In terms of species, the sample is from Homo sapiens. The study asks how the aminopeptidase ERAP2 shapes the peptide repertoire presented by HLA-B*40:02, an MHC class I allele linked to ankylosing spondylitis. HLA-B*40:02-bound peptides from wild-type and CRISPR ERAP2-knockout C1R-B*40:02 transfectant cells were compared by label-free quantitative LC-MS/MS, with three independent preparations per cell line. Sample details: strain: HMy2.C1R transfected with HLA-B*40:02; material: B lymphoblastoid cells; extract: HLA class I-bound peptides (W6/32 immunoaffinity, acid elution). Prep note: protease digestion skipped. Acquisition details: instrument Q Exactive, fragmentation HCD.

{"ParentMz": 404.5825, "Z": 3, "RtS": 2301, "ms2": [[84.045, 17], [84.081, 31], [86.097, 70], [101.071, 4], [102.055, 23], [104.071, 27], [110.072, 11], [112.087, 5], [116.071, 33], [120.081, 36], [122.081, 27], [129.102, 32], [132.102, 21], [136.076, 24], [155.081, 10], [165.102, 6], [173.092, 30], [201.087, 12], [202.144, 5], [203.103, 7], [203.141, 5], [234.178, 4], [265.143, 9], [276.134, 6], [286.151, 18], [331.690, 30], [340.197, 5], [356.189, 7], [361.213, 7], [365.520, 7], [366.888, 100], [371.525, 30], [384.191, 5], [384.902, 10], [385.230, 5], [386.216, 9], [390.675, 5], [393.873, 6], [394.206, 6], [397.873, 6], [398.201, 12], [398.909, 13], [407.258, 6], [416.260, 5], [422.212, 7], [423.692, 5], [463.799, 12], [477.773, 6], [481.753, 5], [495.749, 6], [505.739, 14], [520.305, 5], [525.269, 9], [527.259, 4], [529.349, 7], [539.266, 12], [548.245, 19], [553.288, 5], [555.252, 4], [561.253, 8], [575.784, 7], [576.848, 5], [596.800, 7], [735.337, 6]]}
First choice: REQRILQRL
Certainty: 95%
Calculated monoisotopic mass: 1210.7258 Da
Cleavages seen: 4 of 8
Protein match: Male-specific lethal 1 homolog (MSL1, Q68DK7)
Residues whose order the peaks leave open: R1-E2, Q3-I5, Q7-R8
Peak labels: 84.045 [Imm-E-H2O], 86.097 [Imm-L/I], 101.071 [Imm-Q], 102.055 [Imm-E], 112.087 [Imm-R-NH3], 132.102 [y1], 286.151 [b2], 386.216 [a3], 398.909 [prec-NH3+++], 416.260 [y3], 463.799 [y7++], 529.349 [y4], 553.288 [b4-NH3]